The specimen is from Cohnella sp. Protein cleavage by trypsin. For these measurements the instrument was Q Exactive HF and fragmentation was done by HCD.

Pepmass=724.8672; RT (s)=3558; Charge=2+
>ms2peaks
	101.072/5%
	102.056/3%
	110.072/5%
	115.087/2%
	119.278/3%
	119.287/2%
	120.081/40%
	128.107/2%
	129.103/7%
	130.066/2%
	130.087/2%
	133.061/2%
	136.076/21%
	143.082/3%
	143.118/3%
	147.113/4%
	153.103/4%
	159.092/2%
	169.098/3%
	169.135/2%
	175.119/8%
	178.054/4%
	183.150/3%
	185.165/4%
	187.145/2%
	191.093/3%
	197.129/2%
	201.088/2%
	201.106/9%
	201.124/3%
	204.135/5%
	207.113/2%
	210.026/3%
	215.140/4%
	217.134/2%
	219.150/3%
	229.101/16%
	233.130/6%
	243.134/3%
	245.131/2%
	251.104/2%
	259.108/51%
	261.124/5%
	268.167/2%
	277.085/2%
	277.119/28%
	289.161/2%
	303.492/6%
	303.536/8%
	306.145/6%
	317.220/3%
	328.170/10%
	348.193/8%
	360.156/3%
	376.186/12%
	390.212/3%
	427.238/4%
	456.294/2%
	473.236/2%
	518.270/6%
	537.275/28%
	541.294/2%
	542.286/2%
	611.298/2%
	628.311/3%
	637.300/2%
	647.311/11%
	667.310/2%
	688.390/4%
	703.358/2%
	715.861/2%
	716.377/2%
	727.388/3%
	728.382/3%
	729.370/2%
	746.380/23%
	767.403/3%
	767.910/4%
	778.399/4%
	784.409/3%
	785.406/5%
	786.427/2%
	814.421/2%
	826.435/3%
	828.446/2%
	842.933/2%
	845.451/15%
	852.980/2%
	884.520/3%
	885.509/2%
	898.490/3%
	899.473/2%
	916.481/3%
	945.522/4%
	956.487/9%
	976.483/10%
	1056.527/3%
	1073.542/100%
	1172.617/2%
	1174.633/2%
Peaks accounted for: y1+ +R (175.119) | y2+ +N (289.161) | y3+ +T (390.212) | y4+ +Q (518.270) | y5+ +E (647.311) | y6+ +V (746.380) | y7+ +V (845.451) | y8+ +M (976.483) | y9+ +P (1073.542) | y9++ (537.275) | y10+ +V (1172.617) | b2+ +(ac)-SF (277.119) | b3+ +V (376.186) | b4+ +P (473.236) | b6+ +MV (703.358) | y6-H2O+ (728.382) | y9-NH3+ (1056.527) | b2-H2O+ (259.108) | b7-H2O+ (784.409) | a1+ (102.056) | a3+ (348.193) | precursor-H2O++ (715.861) | int VP-CO (169.135) | int VP (197.129) | int PM-CO (201.106) | int PM (229.101) | int VPM (328.170) | int VPMV (427.238) | imm. Q (101.072) | imm. F (120.081)
Candidates, best first:
1) (ac)-SFVPMVVEQTNR, probability 99%
Molecular formula: C63H101N17O20S; Theoretical neutral mass: 1447.7130 Da; Precursor error: +4.8 ppm; Matched intensity: 63%; Bond coverage: 10 of 11; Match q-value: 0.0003; Observed mass: 1447.720 Da